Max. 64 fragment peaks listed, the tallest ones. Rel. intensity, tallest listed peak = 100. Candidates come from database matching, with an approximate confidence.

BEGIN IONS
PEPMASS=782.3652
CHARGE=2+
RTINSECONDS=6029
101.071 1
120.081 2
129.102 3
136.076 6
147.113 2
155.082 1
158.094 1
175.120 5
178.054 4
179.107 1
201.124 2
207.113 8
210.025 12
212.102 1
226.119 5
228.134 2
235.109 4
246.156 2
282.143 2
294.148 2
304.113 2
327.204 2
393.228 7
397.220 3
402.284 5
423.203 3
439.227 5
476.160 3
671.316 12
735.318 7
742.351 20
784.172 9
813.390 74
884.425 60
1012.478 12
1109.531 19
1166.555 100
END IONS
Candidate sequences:
  SFYGPQAAAYDAFR, probability 0.99
Mods: none
Precursor error: +0.3 ppm
Matched intensity: 84%
Protein match: Betaine lipid synthase (BTA1, Q6DN05)
Taxon: Chlamydomonas reinhardtii
Observed mass: 1562.716 Da
Specificity: one end was not made by the enzyme
Fragment annotation: 101.071 imm(Q), 120.081 imm(F), 136.076 imm(Y), 155.082 GP internal, 158.094 y1-17, 175.120 y1, 207.113 a2, 226.119 PQ internal, 235.109 b2, 393.228 y3, 439.227 PQAAA internal, 671.316 y5, 742.351 y6, 813.390 y7, 884.425 y8, 1012.478 y9, 1109.531 y10, 1166.555 y11

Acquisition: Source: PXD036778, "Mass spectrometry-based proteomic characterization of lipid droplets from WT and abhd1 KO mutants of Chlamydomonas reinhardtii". Sample species: Chlamydomonas reinhardtii. The sample: material: isolated lipid droplets; treatment: nitrogen starvation; genotype: abhd1-2 knockout. Digestion of the proteins employed trypsin. Mass spectrometer used: Q Exactive HF.